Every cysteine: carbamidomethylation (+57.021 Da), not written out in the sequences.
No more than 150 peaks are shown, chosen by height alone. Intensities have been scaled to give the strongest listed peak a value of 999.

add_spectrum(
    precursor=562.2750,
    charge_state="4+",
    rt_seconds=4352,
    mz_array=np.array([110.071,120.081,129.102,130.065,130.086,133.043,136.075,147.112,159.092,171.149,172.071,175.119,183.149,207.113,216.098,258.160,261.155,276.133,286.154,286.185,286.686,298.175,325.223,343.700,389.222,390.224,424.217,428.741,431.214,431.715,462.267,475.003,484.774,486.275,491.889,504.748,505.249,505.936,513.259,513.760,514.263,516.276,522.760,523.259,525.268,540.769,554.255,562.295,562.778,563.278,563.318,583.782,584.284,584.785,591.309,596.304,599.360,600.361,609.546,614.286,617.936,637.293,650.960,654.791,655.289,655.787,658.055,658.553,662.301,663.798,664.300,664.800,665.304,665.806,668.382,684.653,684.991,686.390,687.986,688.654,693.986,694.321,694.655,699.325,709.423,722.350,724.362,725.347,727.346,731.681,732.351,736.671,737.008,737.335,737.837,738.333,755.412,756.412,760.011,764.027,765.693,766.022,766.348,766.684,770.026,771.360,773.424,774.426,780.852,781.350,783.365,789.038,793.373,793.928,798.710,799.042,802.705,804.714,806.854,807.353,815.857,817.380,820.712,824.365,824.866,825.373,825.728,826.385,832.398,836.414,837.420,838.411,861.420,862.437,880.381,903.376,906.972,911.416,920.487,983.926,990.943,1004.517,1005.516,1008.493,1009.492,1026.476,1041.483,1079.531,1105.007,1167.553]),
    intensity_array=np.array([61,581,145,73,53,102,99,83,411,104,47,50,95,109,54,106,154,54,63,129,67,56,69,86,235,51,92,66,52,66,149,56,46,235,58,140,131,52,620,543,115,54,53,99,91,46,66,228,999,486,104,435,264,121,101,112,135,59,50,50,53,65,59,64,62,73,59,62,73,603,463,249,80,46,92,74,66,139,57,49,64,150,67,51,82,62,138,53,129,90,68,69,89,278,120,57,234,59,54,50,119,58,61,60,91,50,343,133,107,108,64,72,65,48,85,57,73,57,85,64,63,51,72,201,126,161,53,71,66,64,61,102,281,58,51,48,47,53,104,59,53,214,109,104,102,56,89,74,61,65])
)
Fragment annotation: 110.071 -> immonium H; 120.081 -> immonium F; 129.102 -> y(1)-H2O; 130.086 -> y(1)-NH3; 133.043 -> immonium C(cam); 136.075 -> immonium Y; 147.112 -> y(1); 261.155 -> y(2); 298.175 -> int(PLS); 325.223 -> b(3)-CH4SO; 343.700 -> b(6)++; 389.222 -> b(3); 390.224 -> b(3) 13C; 424.217 -> y(3); 431.214 -> y(7)++; 486.275 -> b(4); 491.889 -> y(12)+++; 504.748 -> y(8)++; 505.249 -> y(8)++ 13C; 525.268 -> y(4); 540.769 -> b(9)++; 583.782 -> y(10)++; 584.284 -> y(10)++ 13C; 584.785 -> y(10)++ 13C2; 596.304 -> y(5); 599.360 -> b(5); 600.361 -> b(5) 13C; 654.791 -> y(11)-H2O++; 655.289 -> y(11)-H2O++ 13C; 655.787 -> y(11)-H2O++ 13C2; 663.798 -> y(11)++; 664.300 -> y(11)++ 13C; 664.800 -> y(11)++ 13C2; 665.304 -> y(11)++ 13C3; 668.382 -> b(6)-H2O; 686.390 -> b(6); 709.423 -> b(7)-CH4SO; 724.362 -> y(6); 737.335 -> y(12)++; 737.837 -> y(12)++ 13C; 738.333 -> y(12)++ 13C2; 755.412 -> b(7)-H2O; 756.412 -> b(7)-H2O 13C; 773.424 -> b(7); 774.426 -> b(7) 13C; 780.852 -> y(13)++; 781.350 -> y(13)++ 13C; 815.857 -> y(14)-NH3++; 817.380 -> b(14)-NH3++; 824.365 -> y(14)++; 824.866 -> y(14)++ 13C; 825.373 -> y(14)++ 13C2; 861.420 -> y(7); 920.487 -> b(8); 1008.493 -> y(8); 1009.492 -> y(8) 13C; 1041.483 -> b(18)-H2O++; 1079.531 -> y(9); 1167.553 -> b(10)
Call: KLM[Oxidation]PLSSFCSAFHQATYNK, almost certain
Modifications: oxidation on M3
Elemental formula: C100H152N26O29S2
Explained intensity: 48%
Bond coverage: 16 of 18
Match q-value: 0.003
From protein: DNA (cytosine-5)-methyltransferase 3A (DNMT3A, Q9Y6K1)
Protein positions: 343-361
Neutral mass: 2245.071 Da
Cleavage: one end was not made by the enzyme
Residues the ladder does not order: K1-M3

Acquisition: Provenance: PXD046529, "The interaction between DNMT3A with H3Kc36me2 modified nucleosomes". Biological source: Homo sapiens. Recorded for this sample: material: recombinant DNMT3A1 (1-427) in complex with H3Kc36me2 nucleosomes; treatment: EDC/sulfo-NHS cross-linking; extract: gel bands above DNMT3A1 1-427, tryptic digest. enzyme=trypsin. Spectra were acquired on Orbitrap Fusion Lumos.